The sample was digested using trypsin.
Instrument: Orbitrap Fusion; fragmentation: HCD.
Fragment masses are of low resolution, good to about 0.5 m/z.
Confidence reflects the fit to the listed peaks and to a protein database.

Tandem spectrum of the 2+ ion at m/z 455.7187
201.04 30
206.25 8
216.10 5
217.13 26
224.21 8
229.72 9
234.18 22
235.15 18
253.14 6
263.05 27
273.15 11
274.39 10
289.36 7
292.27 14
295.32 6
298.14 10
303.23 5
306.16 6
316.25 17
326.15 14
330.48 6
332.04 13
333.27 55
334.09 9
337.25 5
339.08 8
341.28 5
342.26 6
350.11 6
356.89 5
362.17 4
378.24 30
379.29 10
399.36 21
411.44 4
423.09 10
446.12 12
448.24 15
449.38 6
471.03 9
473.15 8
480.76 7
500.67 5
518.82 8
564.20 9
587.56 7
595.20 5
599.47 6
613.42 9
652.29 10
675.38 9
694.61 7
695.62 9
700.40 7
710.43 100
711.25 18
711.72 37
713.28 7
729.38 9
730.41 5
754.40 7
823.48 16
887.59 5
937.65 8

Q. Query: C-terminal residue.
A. Lysine, written K.

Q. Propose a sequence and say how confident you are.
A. {"SIDFDWK": 0.95}

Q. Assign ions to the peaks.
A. y2 (333.27) | y3 (448.24) | y5 (710.43) | y6 (823.48) | b3 (316.25) | b3-H2O or y4++ (298.14) | y5 iso1 (711.25)